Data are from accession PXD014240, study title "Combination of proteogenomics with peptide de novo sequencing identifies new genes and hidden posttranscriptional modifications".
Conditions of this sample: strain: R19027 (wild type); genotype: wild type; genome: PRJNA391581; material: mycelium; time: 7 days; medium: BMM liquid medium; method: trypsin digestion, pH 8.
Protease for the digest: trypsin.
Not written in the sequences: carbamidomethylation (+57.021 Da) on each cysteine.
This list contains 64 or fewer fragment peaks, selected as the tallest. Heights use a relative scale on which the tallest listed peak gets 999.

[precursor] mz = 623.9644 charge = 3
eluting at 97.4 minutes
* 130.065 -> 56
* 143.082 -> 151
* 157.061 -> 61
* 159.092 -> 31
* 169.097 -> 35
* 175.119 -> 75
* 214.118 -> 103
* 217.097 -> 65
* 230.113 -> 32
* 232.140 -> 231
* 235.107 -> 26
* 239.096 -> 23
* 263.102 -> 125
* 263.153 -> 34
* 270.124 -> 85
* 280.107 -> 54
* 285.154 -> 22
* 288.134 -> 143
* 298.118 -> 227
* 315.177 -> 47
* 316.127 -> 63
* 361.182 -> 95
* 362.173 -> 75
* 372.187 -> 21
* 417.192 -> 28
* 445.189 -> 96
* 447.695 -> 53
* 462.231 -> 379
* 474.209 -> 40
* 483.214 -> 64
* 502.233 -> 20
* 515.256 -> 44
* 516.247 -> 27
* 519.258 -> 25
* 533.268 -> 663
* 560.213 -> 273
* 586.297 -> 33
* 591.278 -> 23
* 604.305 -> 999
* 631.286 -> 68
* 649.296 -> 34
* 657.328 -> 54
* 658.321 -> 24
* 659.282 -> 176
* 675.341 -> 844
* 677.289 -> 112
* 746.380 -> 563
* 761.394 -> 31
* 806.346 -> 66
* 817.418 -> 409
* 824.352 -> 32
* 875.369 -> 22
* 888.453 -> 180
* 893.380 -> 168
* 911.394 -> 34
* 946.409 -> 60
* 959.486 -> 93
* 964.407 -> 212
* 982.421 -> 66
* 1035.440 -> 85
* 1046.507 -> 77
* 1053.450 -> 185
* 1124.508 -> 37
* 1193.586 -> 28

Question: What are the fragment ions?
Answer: int AA at 143.08, imm. W at 159.09, y1 at 175.12, int AAA at 214.12, int FS-H2O at 217.10, int SAA at 230.11, y2 at 232.14, int FS at 235.11, int FD at 263.10, int AAAA at 285.15, a2 at 288.13, b2-H2O at 298.12, b2 at 316.13, y3 at 361.18, int FDV at 362.17, b3-H2O at 445.19, y4 at 462.23, y5-H2O at 515.26, y5-NH3 at 516.25, y5 at 533.27, b4-H2O at 560.21, y6-H2O at 586.30, y6 at 604.31, a5 at 649.30, y7-H2O at 657.33, y7-NH3 at 658.32, b5-H2O at 659.28, y7 at 675.34, b5 at 677.29, y8 at 746.38, b6-H2O at 806.35, y9 at 817.42, b6 at 824.35, y10 at 888.45, b7-H2O at 893.38, b7 at 911.39, y11 at 959.49, b8-H2O at 964.41, b8 at 982.42, b9-H2O at 1035.44, y12 at 1046.51, b9 at 1053.45, b10 at 1124.51, y13 at 1193.59

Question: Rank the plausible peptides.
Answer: EWFDVFSAAAAAAATEGR
Match confidence: near certain, 99%

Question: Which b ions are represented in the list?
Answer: b2, b5, b6, b7, b8, b9 and b10.